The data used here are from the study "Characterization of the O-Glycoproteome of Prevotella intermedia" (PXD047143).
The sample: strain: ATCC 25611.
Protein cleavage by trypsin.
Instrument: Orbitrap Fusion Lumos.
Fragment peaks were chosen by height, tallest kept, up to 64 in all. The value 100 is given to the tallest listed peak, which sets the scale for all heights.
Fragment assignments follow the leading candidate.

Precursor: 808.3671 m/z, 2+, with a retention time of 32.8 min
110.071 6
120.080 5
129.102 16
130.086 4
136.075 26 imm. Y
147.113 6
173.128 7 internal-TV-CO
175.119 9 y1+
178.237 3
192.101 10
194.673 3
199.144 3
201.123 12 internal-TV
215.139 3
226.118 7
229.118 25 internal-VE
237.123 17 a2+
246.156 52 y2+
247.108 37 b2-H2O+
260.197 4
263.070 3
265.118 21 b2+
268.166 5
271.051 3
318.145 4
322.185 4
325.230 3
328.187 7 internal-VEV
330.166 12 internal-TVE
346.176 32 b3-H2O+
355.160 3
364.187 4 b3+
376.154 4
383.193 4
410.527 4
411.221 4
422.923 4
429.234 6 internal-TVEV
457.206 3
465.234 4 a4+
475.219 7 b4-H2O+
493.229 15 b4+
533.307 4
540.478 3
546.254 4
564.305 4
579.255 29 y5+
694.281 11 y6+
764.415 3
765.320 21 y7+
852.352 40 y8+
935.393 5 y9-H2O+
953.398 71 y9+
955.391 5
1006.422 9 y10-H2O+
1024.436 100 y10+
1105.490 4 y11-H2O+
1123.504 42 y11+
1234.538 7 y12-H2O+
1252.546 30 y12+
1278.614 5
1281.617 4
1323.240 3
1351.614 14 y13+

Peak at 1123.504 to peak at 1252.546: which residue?
gap=129.042; residue=glutamate (E); residue mass=129.043

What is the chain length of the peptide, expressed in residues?
Residues: 15.

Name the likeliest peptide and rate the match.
{"YTVEVATSADMSDAR": 0.99}

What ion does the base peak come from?
The peak at m/z 1024.436 is assigned to y10+, which represents the last 10 residues (ATSADMSDAR), charge 1+.

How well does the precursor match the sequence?
Error in ppm: +0.1 (calculated m/z 808.3671).

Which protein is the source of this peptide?
SusE outer membrane protein domain-containing protein (CTI16_01185, A0AAJ3RIB7), residues 75 to 89; it is shared, with other genes numbering 1.

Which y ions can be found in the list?
y1, y2, y5, y6, y7, y8, y9, y10, y11, y12 and y13.